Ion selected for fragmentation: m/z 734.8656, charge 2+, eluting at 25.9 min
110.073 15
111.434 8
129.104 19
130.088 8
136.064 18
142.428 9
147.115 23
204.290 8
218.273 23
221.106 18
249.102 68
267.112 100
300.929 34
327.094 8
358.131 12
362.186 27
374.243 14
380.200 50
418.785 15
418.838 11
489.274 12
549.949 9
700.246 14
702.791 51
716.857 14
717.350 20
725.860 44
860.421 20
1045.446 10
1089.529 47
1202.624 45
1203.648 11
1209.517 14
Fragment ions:
ion	m/z
b(2)	267.112
b(2)-H2O	249.102
b(3)	380.200
y(9)	1089.529
y(10)	1202.624
prec-H2O++	725.860
b(3)-H2O	362.186
y(1)	147.115
y(7)	860.421
y(1)-H2O	129.104
H immonium	110.073
y(3)	374.243
b(10)	1209.517
y(4)	489.274
y(1)-NH3	130.088
Top hit: EHLTQNEQDNIK
Confidence: firm
Runners-up: nothing close
Modified residues: none; Molecular formula: C60H97N19O24; Error: +14.5 ppm; Share of listed intensity explained: 63%; Bonds covered: 7 of 11; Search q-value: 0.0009; Source protein: Serine protease (CNY62_05420, A0A1D2LMJ5); Protein positions: 9-20; Measured neutral mass: 1467.717 Da; Termini: one end was not made by the enzyme; Residues whose order the peaks leave open: E1-H2, T4-Q5, N6-Q8

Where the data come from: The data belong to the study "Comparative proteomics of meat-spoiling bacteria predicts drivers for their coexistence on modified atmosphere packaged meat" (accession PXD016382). The enzyme used for digestion was trypsin. Which instrument and fragmentation? Q Exactive HF-X and HCD.